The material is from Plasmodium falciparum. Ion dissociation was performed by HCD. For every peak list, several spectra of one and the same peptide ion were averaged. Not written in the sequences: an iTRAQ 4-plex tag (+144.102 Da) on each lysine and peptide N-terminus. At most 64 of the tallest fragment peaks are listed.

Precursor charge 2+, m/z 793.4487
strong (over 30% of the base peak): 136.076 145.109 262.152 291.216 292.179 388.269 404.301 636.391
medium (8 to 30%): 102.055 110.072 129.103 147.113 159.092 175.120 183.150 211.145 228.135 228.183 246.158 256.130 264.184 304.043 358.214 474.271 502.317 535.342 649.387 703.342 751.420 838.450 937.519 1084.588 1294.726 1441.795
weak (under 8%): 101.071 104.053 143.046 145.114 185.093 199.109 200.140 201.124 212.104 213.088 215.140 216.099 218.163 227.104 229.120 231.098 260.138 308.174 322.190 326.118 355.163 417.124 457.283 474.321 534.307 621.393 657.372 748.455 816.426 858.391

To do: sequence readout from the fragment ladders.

The neutral mass calculated from the precursor m/z 793.4487 and charge 2+ is 1584.883 Da.

Start at 19.018 (water plus a proton) and follow the y series from the C-terminus:
y1 291.216: +272.198 = K(+144.10)
y2 404.301: +113.085 = L/I
y3 535.342: +131.041 = M
y4 636.391: +101.049 = T
y5 751.420: +115.029 = D
y6 838.450: +87.030 = S
y7 937.519: +99.069 = V
y8 1084.588: +147.069 = F
y10 1294.726: +210.138 = a gap, perhaps L/I + P
Subtracting the last y ion from MH+: 291.16 = F with the terminal +144.10

b ladder (N-terminus first), start = proton (1.007):
b1 292.179: +291.172 = F with the terminal +144.10
b3 502.317: +210.138 = a gap, perhaps L/I + P
b4 649.387: +147.070 = F
b5 748.455: +99.068 = V

That gives F{210.138}FVSDTMLK; these steps do not settle the rest. L = Leu or Ile.

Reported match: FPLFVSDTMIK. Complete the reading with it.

210.138: PL, 210.137 by calculation
The peptide's calculated mass is 1584.883 Da.

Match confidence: 0.99
Ions assigned: y1 291.216, y2 404.301, y3 535.342, y4 636.391, y5 751.420, y6 838.450, y7 937.519, y8 1084.588, y10 1294.726, b1 292.179, b3 502.317, b4 649.387, b5 748.455, a1 264.184, a3 474.321, a4 621.393, internal PLF 358.214, internal PLFV 457.283, imm M 104.053, cleaved tag 145.109